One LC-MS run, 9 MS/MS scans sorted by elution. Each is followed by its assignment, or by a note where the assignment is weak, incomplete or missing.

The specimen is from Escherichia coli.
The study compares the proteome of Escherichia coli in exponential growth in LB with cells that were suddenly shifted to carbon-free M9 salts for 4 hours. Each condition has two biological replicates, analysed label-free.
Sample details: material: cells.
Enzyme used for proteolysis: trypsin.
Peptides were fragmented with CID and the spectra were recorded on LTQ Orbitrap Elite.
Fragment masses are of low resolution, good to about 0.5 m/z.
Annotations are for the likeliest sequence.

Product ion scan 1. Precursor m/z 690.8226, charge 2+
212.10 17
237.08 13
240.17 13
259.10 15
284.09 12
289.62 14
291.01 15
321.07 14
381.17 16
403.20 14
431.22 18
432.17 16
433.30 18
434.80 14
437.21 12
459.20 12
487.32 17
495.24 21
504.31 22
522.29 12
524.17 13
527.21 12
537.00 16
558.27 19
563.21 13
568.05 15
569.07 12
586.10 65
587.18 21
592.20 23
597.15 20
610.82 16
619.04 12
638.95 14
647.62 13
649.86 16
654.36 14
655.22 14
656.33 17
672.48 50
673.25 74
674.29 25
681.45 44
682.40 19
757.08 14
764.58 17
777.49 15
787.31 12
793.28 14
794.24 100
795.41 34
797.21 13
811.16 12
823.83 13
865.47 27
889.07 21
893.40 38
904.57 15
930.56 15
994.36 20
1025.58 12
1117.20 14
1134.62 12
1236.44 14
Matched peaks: 592.20 = y5; 794.24 = y7; 893.40 = y8; 487.32 = b4; 586.10 = b5; 673.25 = b6; 459.20 = a4; 558.27 = a5; 681.45 = precursor-H2O++; 587.18 = b5 13C; 674.29 = b6 13C; 795.41 = y7 13C
Match: FSDHVSDNTMVK selected as M+1
Confidence: weak, 45%
Other candidates: none
Measured neutral mass: 1379.631 Da (M+1 peak)

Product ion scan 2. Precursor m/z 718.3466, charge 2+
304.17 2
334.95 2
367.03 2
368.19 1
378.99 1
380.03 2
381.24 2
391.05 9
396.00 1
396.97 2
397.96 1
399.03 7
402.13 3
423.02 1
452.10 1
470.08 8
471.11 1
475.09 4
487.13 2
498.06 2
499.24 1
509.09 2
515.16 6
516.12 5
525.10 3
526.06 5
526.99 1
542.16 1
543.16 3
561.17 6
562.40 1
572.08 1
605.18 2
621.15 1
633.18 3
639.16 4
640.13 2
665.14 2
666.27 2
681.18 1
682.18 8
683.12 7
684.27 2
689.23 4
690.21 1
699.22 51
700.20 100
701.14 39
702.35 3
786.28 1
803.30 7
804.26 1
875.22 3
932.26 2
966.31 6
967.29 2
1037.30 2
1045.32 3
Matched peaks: 391.05 = y3; 561.17 = y5; 689.23 = y6; 803.30 = y7; 402.13 = y7++; 966.31 = y8; 399.03 = b4; 470.08 = b5; 633.18 = b6; 875.22 = b8; 1045.32 = b10; 543.16 = y5-H2O; 471.11 = b5 13C; 690.21 = y6 13C; 804.26 = y7 13C; 967.29 = y8 13C
Match: [+26.0157]-IGSDAYNQGLSER
Confidence: strong, 85%
Other candidates: none
Explained intensity: 19% | Measured neutral mass: 1434.679 Da

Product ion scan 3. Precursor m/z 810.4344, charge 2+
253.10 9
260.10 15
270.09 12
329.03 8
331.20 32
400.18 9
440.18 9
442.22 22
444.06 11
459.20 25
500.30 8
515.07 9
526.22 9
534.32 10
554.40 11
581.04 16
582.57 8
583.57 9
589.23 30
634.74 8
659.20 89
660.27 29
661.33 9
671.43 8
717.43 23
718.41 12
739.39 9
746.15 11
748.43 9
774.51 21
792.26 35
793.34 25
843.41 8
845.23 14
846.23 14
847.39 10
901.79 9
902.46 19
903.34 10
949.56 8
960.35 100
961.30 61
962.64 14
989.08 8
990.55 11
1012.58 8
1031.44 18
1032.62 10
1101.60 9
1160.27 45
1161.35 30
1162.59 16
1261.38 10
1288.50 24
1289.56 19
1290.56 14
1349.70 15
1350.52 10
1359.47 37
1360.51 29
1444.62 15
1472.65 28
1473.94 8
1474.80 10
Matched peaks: 260.10 = y2; 331.20 = y3; 459.20 = y4; 659.20 = y6; 902.46 = y9; 1101.60 = y11; 1349.70 = y13; 270.09 = b2; 589.23 = b5; 717.43 = b6; 960.35 = b9; 1031.44 = b10; 1160.27 = b11; 1288.50 = b12; 1359.47 = b13; 1472.65 = b14; 442.22 = y4-NH3; 1012.58 = y10-H2O; 253.10 = b2-NH3; 400.18 = b3-NH3; 500.30 = b4-H2O; 671.43 = b13-H2O++; 774.51 = y7 or b7; 845.23 = y8 or b8; 660.27 = y6 13C; 718.41 = b6 13C; 903.34 = y9 13C; 961.30 = b9 13C; 1032.62 = b10 13C; 1161.35 = b11 13C; 1289.56 = b12 13C; 1350.52 = y13 13C; 1360.51 = b13 13C
Match: LRFTAQGADAEQALK selected as M+1
Confidence: very strong, 98%
Other candidates: none
Explained intensity: 70% | Measured neutral mass: 1618.854 Da (M+1 peak)

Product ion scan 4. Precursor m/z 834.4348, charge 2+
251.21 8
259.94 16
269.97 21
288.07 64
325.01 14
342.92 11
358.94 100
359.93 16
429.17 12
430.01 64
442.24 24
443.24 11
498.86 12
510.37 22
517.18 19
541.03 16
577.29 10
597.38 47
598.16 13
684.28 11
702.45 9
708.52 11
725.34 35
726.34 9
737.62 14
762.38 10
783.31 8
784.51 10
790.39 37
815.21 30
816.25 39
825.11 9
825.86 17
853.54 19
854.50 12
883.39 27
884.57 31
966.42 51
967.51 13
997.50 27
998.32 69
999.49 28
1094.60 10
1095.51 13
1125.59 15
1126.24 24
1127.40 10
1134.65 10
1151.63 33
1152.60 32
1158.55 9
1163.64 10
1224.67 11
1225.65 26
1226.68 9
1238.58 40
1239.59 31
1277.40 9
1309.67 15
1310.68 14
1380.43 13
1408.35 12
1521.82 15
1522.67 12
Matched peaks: 510.37 = y4; 597.38 = y5; 725.34 = y6; 853.54 = y7; 966.42 = y8; 1094.60 = y9; 1151.63 = y10; 1238.58 = y11; 1309.67 = y12; 288.07 = b2; 358.94 = b3; 430.01 = b4; 517.18 = b5; 815.21 = b8; 1158.55 = b11; 1521.82 = b14; 1134.65 = y10-NH3; 269.97 = b2-H2O; 684.28 = b7-H2O; 1277.40 = b12-H2O; 259.94 = y2 or a2; 359.93 = b3 13C; 726.34 = y6 13C; 854.50 = y7 13C; 967.51 = y8 13C; 1239.59 = y11 13C; 1310.68 = y12 13C; 1522.67 = b14 13C
Match: [+27.9949]-MQAASGQLQQSHLLK
Confidence: moderate, 80%
Other candidates: none
Measured neutral mass: 1666.855 Da

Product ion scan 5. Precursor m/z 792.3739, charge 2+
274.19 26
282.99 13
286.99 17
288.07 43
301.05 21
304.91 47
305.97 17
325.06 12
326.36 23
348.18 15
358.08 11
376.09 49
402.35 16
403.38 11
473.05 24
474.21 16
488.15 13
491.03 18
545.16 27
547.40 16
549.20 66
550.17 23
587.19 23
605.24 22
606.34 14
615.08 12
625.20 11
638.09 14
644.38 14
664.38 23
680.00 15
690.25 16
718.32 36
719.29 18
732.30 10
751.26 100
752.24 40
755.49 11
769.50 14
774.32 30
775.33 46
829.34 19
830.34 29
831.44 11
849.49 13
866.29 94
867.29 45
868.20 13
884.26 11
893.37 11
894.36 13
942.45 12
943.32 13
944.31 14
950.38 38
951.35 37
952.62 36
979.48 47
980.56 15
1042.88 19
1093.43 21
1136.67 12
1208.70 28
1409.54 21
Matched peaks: 274.19 = y2; 402.35 = y3; 549.20 = y4; 664.38 = y5; 751.26 = y6; 866.29 = y7; 979.48 = y8; 1093.43 = y9; 547.40 = y9++; 1208.70 = y10; 304.91 = b2; 376.09 = b3; 491.03 = b4; 605.24 = b5; 718.32 = b6; 1409.54 = b12; 286.99 = b2-H2O; 358.08 = b3-H2O; 473.05 = b4-H2O; 587.19 = b5-H2O; 348.18 = a3; 550.17 = y4 13C; 719.29 = b6 13C; 752.24 = y6 13C; 867.29 = y7 13C; 980.56 = y8 13C
Match: [+27.9949]-EFADNLDSDFKVR
Confidence: strong, 85%
Other candidates: none
Explained intensity: 55% | Measured neutral mass: 1582.733 Da

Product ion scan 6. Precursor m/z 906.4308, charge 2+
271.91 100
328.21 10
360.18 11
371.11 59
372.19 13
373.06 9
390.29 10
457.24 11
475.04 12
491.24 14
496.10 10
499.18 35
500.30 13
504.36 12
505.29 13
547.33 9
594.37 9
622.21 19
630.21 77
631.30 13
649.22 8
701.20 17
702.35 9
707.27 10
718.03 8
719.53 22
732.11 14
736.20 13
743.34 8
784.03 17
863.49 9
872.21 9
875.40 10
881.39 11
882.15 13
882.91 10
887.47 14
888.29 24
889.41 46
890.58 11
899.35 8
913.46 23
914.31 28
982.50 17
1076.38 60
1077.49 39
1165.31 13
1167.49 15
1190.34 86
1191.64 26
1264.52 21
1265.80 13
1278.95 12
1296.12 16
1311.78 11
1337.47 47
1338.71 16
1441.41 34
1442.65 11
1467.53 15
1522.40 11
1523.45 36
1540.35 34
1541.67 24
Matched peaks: 271.91 = y2; 371.11 = y3; 499.18 = y4; 630.21 = y5; 913.46 = y8; 457.24 = y8++; 1076.38 = y9; 1190.34 = y10; 1337.47 = y11; 475.04 = b4; 622.21 = b5; 736.20 = b6; 899.35 = b7; 1441.41 = b12; 718.03 = b6-H2O; 882.15 = b7-NH3; 1165.31 = b10-NH3; 372.19 = y3 13C; 500.30 = y4 13C; 631.30 = y5 13C; 1077.49 = y9 13C
Match: LMTEFNYN[-17.0265]SVMQVPR
Confidence: moderate, 70%
Other candidates: none
Measured neutral mass: 1810.847 Da

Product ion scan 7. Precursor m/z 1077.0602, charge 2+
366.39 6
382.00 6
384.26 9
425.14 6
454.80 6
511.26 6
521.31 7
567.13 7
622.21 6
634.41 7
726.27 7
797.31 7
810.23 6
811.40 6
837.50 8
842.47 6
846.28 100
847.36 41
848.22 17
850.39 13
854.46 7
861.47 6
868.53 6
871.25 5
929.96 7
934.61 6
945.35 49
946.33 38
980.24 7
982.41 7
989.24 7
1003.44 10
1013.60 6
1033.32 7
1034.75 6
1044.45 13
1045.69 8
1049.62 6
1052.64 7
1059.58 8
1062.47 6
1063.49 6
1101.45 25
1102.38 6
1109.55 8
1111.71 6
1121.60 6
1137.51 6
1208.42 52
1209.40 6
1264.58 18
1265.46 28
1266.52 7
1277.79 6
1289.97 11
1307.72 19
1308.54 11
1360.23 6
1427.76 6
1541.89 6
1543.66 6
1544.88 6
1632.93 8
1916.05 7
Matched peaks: 521.31 = y5; 634.41 = y6; 846.28 = y8; 945.35 = y9; 1044.45 = y10; 1101.45 = y11; 1264.58 = y12; 1427.76 = y13; 726.27 = b8; 1052.64 = b10; 1109.55 = b11; 1208.42 = b12; 1307.72 = b13; 1632.93 = b16; 384.26 = a5; 861.47 = a9; 847.36 = y8 13C; 946.33 = y9 13C; 1102.38 = y11 13C; 1209.40 = b12 13C; 1308.54 = b13 13C
Match: VALAGAQDYYGVVPDLTCLGK
Confidence: strong, 90%
Other candidates: none
Explained intensity: 58% | Measured neutral mass: 2152.106 Da

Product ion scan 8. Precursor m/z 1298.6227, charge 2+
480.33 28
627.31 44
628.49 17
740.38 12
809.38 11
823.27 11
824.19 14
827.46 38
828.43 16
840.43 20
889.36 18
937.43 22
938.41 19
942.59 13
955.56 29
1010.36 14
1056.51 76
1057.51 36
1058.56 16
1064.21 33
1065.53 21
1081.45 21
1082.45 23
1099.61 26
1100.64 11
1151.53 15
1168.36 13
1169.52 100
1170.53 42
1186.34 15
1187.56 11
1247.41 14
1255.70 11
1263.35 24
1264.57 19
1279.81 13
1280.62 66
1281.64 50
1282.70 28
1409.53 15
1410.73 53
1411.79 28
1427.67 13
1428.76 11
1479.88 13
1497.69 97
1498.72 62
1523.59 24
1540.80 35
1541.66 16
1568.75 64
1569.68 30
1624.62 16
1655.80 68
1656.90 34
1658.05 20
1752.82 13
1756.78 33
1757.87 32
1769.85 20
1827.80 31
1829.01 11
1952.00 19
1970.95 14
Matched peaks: 480.33 = y4; 627.31 = y5; 740.38 = y6; 827.46 = y7; 955.56 = y8; 1056.51 = y9; 1169.52 = y10; 1410.73 = y12; 1497.69 = y13; 1568.75 = y14; 1655.80 = y15; 1756.78 = y16; 1827.80 = y17; 840.43 = b9; 1099.61 = b12; 1186.34 = b13; 1427.67 = b15; 1540.80 = b16; 1769.85 = b18; 809.38 = y7-H2O; 937.43 = y8-H2O; 1151.53 = y10-H2O; 823.27 = b9-NH3; 1010.36 = b11-H2O; 1081.45 = b12-H2O; 1082.45 = b12-NH3; 1168.36 = b13-H2O; 1409.53 = b15-H2O; 1523.59 = b16-NH3; 1624.62 = b17-NH3; 1752.82 = b18-NH3; 1952.00 = b20-H2O; 628.49 = y5 13C; 828.43 = y7 13C; 1057.51 = y9 13C; 1100.64 = b12 13C; 1170.53 = y10 13C; 1411.79 = y12 13C; 1428.76 = b15 13C; 1498.72 = y13 13C; 1541.66 = b16 13C; 1569.68 = y14 13C; 1656.90 = y15 13C; 1757.87 = y16 13C
Match: DANGIN[-17.0265]SNATSASLQLTQSIFDMSK
Confidence: very weak, 25%
Other candidates: DANGINSN[-17.0265]ATSASLQLTQSIFDMSK - very weak, 25%; DAN[-17.0265]GINSNATSASLQLTQSIFDMSK - very weak, 25%
The peaks do not settle the modification site.
Measured neutral mass: 2595.231 Da

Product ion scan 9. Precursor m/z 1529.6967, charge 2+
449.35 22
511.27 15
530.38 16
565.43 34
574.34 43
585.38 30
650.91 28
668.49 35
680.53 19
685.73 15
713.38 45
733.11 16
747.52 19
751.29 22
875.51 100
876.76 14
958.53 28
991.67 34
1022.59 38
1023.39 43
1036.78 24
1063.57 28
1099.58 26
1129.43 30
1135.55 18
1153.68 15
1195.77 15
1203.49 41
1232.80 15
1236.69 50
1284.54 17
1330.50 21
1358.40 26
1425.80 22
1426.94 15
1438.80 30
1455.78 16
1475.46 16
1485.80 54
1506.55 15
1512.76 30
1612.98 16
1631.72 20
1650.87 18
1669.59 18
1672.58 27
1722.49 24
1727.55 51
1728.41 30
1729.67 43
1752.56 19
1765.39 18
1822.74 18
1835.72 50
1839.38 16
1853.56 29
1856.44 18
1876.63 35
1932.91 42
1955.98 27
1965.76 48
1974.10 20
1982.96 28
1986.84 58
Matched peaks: 747.52 = y7; 875.51 = y9; 1022.59 = y10; 1135.55 = y11; 1236.69 = y12; 1612.98 = y15; 1986.84 = y18; 1485.80 = y26++; 1330.50 = b11
Match: SNPSPYMFFMQDNDFTLFGASPESSLK selected as M+1
Confidence: strong, 85%
Other candidates: SN[+0.9840]PSPYMFFMQDNDFTLFGASPESSLK - very weak, 5%
Deamidation and a 13C precursor both add about 1 Da.
Explained intensity: 21% | Measured neutral mass: 3057.379 Da (M+1 peak)